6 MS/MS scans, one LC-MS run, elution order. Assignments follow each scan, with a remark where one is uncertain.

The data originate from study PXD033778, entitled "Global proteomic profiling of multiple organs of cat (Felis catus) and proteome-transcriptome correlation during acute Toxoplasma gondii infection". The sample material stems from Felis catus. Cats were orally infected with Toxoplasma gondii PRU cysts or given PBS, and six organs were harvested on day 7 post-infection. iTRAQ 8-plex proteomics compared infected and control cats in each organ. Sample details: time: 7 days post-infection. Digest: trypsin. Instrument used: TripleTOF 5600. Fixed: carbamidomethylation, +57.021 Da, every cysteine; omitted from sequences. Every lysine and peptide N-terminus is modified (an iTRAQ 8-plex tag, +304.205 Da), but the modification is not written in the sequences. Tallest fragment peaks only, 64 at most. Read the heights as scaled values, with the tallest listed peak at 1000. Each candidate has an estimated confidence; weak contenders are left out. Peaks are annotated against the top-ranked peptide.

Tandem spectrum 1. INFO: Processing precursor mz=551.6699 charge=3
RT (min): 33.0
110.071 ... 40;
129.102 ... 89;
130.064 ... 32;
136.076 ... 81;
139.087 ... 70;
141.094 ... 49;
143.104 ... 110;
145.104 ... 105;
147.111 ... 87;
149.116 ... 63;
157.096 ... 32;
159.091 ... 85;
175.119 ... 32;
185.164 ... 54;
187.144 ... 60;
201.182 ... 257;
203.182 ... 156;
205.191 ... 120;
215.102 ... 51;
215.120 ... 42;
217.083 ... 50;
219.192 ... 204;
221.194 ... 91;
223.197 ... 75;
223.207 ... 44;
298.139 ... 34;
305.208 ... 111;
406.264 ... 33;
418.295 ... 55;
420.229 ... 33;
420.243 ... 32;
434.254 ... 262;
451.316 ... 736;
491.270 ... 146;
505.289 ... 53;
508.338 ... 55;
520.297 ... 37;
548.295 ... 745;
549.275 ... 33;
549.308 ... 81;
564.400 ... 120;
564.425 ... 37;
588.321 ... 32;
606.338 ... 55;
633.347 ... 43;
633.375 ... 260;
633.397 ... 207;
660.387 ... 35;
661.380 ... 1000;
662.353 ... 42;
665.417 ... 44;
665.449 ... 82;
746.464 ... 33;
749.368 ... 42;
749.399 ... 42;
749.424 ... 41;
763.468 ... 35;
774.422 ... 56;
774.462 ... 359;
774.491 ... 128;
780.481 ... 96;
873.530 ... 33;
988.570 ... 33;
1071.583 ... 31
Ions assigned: int(VD) (215.102) | int(DT) (217.083) | a1 (406.264) | b1 (434.254) | y1 (451.316) | b2 (491.270) | a3 (520.297) | b3 (548.295) | y2 (564.400) | b4 (661.380) | y3 (665.449) | a5 (746.464) | b5 (774.462) | y4 (780.481) | b6 (873.530) | b8-H2O (1071.583)
Possible sequences:
1. EGGILVDTLK [99%]
Molecular formula: C60[13C]14H129N17[15N]2O22
Calculated mass: 1651.9970 Da
Share of listed intensity explained: 51%
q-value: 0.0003
Order not shown by the fragments: none

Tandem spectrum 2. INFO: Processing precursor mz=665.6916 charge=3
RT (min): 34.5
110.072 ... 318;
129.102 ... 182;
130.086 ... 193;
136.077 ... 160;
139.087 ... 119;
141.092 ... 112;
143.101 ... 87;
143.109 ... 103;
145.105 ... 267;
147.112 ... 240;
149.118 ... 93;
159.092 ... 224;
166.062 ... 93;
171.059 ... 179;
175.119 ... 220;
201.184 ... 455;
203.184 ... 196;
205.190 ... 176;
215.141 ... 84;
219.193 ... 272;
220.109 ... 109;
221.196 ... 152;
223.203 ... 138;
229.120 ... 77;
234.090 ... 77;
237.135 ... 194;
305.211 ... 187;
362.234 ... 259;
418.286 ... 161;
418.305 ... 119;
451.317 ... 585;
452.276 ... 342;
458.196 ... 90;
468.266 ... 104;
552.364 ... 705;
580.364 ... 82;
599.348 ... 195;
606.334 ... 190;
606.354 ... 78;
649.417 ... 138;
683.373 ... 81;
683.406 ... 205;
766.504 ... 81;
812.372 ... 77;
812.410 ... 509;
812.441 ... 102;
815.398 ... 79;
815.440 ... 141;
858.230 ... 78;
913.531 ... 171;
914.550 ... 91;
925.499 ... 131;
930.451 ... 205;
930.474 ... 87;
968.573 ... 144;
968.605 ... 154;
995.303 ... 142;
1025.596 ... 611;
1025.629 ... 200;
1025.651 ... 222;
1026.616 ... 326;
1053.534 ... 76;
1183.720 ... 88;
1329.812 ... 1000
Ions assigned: imm Y (136.077) | intact tag (305.211) | y1 (451.317) | y2 (552.364) | b4 (683.373) | y3 (683.406) | b5 (812.410) | b6 (925.499) | b7 (1053.534)
Possible sequences:
1. YSAGELQQMMTK [90%]
Molecular formula: C72[13C]14H143N21[15N]2O26S2
Calculated mass: 1994.0426 Da
Share of listed intensity explained: 21%
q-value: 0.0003
Order not shown by the fragments: Y1-G4, Q8-M9

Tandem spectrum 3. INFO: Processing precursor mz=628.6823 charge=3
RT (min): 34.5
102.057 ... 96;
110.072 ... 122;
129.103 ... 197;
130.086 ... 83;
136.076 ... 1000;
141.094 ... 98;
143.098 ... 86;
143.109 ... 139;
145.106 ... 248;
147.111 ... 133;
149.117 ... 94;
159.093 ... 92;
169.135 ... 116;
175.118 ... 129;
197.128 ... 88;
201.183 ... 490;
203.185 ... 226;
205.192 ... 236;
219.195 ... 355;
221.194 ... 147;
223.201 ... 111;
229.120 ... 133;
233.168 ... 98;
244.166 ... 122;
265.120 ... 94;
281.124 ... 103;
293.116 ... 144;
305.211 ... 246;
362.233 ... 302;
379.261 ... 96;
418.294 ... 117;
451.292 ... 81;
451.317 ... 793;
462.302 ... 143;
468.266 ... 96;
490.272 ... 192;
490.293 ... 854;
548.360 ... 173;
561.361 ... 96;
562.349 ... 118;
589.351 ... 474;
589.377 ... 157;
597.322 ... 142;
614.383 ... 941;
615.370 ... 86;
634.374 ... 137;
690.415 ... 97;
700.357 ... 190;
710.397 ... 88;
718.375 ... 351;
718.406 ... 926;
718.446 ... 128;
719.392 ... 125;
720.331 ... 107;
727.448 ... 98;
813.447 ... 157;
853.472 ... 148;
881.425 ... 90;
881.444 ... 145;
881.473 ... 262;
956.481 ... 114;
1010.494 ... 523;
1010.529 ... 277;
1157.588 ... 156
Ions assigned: imm Y (136.076) | int(VE) (229.120) | int(EY-CO) (265.120) | int(EY) (293.116) | intact tag (305.211) | b1 (362.233) | y1 (451.317) | a2 (462.302) | b2 (490.293) | a3 (561.361) | b3 (589.351) | y2 (614.383) | b4 (718.406) | a5 (853.472) | b5 (881.473) | b6 (1010.494) | b7 (1157.588)
Possible sequences:
1. GQVEYEFIYK [99%]
Molecular formula: C75[13C]14H134N18[15N]2O24
Calculated mass: 1883.0290 Da
Share of listed intensity explained: 51%
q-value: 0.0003
Order not shown by the fragments: none

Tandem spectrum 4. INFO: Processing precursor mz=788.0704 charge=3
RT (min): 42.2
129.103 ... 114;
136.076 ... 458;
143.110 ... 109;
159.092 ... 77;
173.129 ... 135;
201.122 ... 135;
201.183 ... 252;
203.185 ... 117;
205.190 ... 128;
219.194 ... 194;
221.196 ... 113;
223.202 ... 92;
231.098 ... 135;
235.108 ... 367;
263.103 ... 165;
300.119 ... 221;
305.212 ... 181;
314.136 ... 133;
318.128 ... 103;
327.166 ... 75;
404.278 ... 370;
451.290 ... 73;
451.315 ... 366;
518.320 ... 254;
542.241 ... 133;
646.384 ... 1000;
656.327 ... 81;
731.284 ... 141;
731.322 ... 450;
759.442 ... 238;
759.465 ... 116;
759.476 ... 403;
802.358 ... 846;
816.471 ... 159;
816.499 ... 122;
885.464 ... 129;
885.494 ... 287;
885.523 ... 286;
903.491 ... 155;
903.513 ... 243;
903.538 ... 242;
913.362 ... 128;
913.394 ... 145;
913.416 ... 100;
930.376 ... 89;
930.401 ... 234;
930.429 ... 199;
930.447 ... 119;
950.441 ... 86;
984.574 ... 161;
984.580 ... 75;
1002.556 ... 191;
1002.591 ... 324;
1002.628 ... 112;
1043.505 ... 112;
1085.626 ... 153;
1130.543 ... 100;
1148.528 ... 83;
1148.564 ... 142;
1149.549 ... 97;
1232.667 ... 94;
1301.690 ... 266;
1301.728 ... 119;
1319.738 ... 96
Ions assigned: -
Possible sequences: unassigned

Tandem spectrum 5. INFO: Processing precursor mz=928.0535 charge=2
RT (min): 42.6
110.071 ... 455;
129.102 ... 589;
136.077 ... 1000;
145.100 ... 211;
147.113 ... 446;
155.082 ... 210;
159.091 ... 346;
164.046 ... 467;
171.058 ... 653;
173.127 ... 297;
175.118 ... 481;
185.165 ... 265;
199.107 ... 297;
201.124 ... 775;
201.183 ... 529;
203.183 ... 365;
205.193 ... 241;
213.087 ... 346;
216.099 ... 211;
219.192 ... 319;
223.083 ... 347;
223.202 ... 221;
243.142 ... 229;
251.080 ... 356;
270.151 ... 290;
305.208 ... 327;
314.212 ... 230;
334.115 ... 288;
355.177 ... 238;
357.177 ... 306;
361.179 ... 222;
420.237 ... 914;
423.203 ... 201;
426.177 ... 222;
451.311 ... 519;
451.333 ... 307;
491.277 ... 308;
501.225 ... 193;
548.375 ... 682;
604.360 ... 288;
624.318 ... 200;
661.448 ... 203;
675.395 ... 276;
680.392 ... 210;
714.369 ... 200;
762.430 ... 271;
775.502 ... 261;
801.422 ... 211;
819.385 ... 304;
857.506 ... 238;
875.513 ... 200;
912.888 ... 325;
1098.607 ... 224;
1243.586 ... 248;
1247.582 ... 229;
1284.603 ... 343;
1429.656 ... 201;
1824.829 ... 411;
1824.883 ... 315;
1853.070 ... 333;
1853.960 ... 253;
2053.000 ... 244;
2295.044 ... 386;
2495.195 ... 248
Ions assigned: imm Y (136.077) | b1 (420.237) | y1 (451.311) | b2 (491.277) | y2 (548.375) | b3 (604.360) | y3 (661.448) | b4 (675.395) | b5 (762.430) | b6-H2O (857.506) | b6 (875.513)
Possible sequences:
1. DALASIYGVIPK [90%]
Molecular formula: C72[13C]14H143N19[15N]2O23
Calculated mass: 1854.1076 Da
Share of listed intensity explained: 23%
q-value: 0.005
Order not shown by the fragments: Y7-V9

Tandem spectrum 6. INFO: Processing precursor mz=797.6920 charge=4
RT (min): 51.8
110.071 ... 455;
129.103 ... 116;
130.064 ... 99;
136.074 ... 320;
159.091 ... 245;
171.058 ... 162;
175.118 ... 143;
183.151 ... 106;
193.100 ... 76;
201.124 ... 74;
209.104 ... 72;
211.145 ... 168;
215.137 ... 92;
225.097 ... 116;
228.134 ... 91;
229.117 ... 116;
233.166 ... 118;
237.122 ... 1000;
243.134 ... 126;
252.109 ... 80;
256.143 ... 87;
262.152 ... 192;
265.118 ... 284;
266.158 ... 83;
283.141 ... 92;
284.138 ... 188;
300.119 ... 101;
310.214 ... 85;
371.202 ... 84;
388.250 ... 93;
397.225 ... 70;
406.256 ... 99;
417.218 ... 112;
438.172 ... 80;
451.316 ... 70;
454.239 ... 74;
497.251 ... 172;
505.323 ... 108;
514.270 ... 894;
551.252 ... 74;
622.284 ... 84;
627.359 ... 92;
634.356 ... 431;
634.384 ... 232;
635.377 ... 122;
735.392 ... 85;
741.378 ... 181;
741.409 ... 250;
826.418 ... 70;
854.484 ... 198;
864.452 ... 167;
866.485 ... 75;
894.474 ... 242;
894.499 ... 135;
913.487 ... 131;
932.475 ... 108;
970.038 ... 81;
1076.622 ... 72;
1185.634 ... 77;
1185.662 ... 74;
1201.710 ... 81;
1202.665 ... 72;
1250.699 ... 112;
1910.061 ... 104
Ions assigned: imm H (110.071) | imm Y (136.074) | imm W (159.091) | y1 (175.118) | int(PGQ) (283.141) | y7++ (371.202) | b1 (406.256) | y4 (417.218) | int(GEHN) (438.172) | y5-NH3 (497.251) | b2 (505.323) | y5 (514.270) | y6 (627.359) | b3 (634.356) | y7 (741.409) | y8 (854.484) | a5 (866.485) | b5 (894.499) | b8-H2O (1185.662) | y11 (1250.699)
Possible sequences:
1. TVEPYPLVIAGEHNIPWLLNLPGQGR [90%]
Molecular formula: C141[13C]7H231N38[15N]O39
Calculated mass: 3186.7497 Da
Share of listed intensity explained: 41%
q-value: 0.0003
Order not shown by the fragments: P4-Y5, P6-I15, P16-L18, G23-G25